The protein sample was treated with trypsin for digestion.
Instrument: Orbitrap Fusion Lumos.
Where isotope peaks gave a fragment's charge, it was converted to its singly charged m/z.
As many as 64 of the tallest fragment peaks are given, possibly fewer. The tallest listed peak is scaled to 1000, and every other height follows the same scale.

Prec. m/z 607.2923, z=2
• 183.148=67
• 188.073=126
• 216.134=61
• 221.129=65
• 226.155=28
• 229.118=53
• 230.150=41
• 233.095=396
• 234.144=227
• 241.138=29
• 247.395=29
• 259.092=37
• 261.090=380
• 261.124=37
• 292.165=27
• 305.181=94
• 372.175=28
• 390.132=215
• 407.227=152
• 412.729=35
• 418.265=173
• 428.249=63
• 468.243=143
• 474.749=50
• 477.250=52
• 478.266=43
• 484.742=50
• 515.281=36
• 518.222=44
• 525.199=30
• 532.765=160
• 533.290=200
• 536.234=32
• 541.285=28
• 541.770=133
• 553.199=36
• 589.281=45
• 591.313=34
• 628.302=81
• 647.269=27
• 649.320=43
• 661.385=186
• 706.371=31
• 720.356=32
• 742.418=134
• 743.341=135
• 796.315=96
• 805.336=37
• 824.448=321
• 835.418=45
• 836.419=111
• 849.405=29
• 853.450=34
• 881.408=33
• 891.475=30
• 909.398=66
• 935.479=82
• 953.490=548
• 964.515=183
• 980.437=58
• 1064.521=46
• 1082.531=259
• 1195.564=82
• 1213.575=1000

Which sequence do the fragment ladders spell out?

Neutral mass 1212.570 Da (precursor m/z 607.2923, 2+).

Starting from water plus a proton (19.018), the y series reads from the C-terminus:
y2 234.144: +215.126 = possibly K + S (order not shown)
y3 305.181: +71.037 = A
y4 418.265: +113.084 = L/I
y5 533.290: +115.025 = D
y6 661.385: +128.095 = K
y7 824.448: +163.063 = Y
y8 953.490: +129.042 = E
y9 1082.531: +129.041 = E
MH+ exceeds the last y ion by 131.05, corresponding to M

b ions in order from the N-terminus, measured from a proton (1.007):
b2 261.090: +260.083 = possibly E + M (order not shown)
b3 390.132: +129.042 = E
b4 553.199: +163.067 = Y
b6 796.315: +243.116 = possibly D + K, or G + W, or R + S (order not shown)
b7 909.398: +113.083 = L/I
b8 980.437: +71.039 = A
Subtracting water and the last b ion from MH+: 215.13 = possibly K + S (order not shown)

Reading, N- to C-terminus: MEEYKDLA{215.126} (unresolved stretches are given as masses). L = Leu or Ile.

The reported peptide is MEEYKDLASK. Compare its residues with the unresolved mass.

215.126 Da is SK, whose residues add up to 215.127.
The whole peptide comes to 1212.570 Da, against 1212.570 measured.

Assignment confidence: almost certain
Labelled peaks: 216.134 is y2-H2O, 229.118 is internal DL, 233.095 is a2, 234.144 is y2, 259.092 is internal EE, 261.090 is b2, 292.165 is internal YK, 305.181 is y3, 390.132 is b3, 412.729 is y7++, 418.265 is y4, 428.249 is internal KDLA, 468.243 is y8-H2O++, 477.250 is y8++, 515.281 is y5-H2O, 525.199 is a4, 532.765 is y9-H2O++, 533.290 is y5, 536.234 is internal EYKD, 541.770 is y9++, 553.199 is b4, 661.385 is y6, 796.315 is b6, 824.448 is y7, 881.408 is a7, 909.398 is b7, 935.479 is y8-H2O, 953.490 is y8, 980.437 is b8, 1064.521 is y9-H2O, 1082.531 is y9, 1213.575 is precursor